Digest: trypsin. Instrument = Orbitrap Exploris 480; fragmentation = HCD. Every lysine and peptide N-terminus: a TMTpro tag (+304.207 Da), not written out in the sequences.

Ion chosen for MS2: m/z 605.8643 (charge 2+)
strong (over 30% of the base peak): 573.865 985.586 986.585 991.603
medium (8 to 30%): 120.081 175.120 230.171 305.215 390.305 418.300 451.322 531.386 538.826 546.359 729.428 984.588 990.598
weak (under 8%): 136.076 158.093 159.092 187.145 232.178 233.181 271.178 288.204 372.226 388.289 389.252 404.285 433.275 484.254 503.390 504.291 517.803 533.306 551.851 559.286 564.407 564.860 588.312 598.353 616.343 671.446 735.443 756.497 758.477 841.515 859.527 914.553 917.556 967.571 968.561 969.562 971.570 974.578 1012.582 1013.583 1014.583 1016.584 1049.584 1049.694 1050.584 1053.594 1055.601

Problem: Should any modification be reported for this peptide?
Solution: Yes, the following: oxidation on M3.

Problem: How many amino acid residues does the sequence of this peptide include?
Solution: A total of 8 residues.

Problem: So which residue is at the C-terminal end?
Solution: R, that is, arginine.

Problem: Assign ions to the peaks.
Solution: y1 +R (175.12); y2 +L (288.20); y3 +T (389.25); y5 +GS (533.31); b1 +I (418.30); b2 +L (531.39); b4 +M[Oxidation]G (735.44); y1-17 (158.09); y2-17 (271.18); y3-17 (372.23); y6-64 (616.34); y7-64 (729.43); b4-64 (671.45); b5-64 (758.48); b6-64 (859.53); a1 (390.31); a2 (503.39); p-64^2+ (573.87); whole tag (305.22)

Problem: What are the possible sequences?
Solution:
- ILM[Oxidation]GSTLR	99%